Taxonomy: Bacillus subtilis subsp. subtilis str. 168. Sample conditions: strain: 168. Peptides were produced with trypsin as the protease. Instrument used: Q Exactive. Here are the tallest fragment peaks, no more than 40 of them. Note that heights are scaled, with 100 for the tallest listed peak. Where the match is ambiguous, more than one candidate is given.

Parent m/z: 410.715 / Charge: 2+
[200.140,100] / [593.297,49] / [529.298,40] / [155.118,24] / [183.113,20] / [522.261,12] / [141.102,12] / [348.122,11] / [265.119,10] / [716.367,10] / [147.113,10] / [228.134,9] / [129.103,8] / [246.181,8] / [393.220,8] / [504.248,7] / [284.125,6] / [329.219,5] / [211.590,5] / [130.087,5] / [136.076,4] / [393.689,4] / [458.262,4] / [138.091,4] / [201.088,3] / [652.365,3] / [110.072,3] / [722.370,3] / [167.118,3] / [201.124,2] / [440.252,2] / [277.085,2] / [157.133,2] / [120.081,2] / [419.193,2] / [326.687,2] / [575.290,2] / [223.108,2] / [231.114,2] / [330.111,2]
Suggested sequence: NIAEM(+15.99)VK, secure, 99%
Modified residues: oxidation on M5; Elemental formula: C34H61N9O12S; Theoretical neutral mass: 819.4160 Da; Intensity explained: 69%; Bonds covered: 5 of 6; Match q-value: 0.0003; Measured neutral mass: 819.415 Da
Peak labels:
[200.140,100] (a(2)) / [593.297,49] (y(5)) / [529.298,40] (y(5)-CH4SO) / [155.118,24] (none) / [183.113,20] (none) / [522.261,12] (y(4)) / [141.102,12] (none) / [348.122,11] (int(AEM(+15.99))) / [265.119,10] (none) / [716.367,10] (none) / [147.113,10] (y(1)) / [228.134,9] (b(2)) / [129.103,8] (y(1)-H2O) / [246.181,8] (y(2)) / [393.220,8] (y(3)) / [504.248,7] (y(4)-H2O) / [284.125,6] (none) / [329.219,5] (y(3)-CH4SO) / [211.590,5] (none) / [130.087,5] (y(1)-NH3) / [136.076,4] (none) / [393.689,4] (none) / [458.262,4] (y(4)-CH4SO) / [138.091,4] (none) / [201.088,3] (int(AE)) / [652.365,3] (none) / [110.072,3] (none) / [722.370,3] (none) / [167.118,3] (none) / [201.124,2] (none) / [440.252,2] (none) / [277.085,2] (int(EM(+15.99))) / [157.133,2] (none) / [120.081,2] (none) / [419.193,2] (none) / [326.687,2] (none) / [575.290,2] (y(5)-H2O) / [223.108,2] (none) / [231.114,2] (none) / [330.111,2] (int(AEM(+15.99)-H2O))